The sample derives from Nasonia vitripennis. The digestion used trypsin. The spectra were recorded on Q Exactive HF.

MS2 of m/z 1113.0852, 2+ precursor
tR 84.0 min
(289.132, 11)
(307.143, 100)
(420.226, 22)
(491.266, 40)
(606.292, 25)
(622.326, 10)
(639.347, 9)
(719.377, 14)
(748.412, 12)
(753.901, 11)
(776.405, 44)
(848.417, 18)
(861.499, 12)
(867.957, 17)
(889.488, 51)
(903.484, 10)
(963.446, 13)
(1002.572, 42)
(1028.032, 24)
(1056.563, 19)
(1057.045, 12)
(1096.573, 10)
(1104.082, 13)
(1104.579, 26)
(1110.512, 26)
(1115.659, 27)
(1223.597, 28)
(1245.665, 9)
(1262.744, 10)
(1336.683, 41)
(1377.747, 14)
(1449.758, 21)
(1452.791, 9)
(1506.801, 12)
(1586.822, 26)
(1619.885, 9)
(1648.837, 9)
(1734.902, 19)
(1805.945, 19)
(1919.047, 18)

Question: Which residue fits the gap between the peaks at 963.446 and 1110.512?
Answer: The interval measures 147.066 and matches phenylalanine (F), residue mass 147.068.

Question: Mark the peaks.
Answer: y(2)-H2O at 289.132 | y(2) at 307.143 | y(3) at 420.226 | y(4) at 491.266 | y(5) at 606.292 | b(7)-NH3 at 622.326 | b(7) at 639.347 | y(6) at 719.377 | a(8) at 748.412 | b(14)++ at 753.901 | b(8) at 776.405 | y(7) at 848.417 | a(9) at 861.499 | b(16)++ at 867.957 | b(9) at 889.488 | b(17)++ at 903.484 | y(8) at 963.446 | b(10) at 1002.572 | y(18)++ at 1028.032 | precursor-H2O++ at 1104.082 | precursor-NH3++ at 1104.579 | y(9) at 1110.512 | b(11) at 1115.659 | y(10) at 1223.597 | y(11) at 1336.683 | b(13) at 1377.747 | y(12) at 1449.758 | b(14) at 1506.801 | y(13) at 1586.822 | b(15) at 1619.885 | b(16) at 1734.902 | b(17) at 1805.945 | b(18) at 1919.047

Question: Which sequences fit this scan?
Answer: LGPNSGLHIIIFDEIDAIC[Carbamidomethyl]K (near certain)

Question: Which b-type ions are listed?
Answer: b7, b8, b9, b10, b11, b13, b14, b15, b16, b17 and b18.

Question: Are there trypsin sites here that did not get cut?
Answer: It has none.

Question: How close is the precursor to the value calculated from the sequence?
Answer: The computed m/z is 1113.0854; the error is therefore -0.2 ppm.

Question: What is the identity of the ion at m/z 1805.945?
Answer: The ion at m/z 1805.945 is b(17), corresponding to the first 17 residues (LGPNSGLHIIIFDEIDA), charge 1+.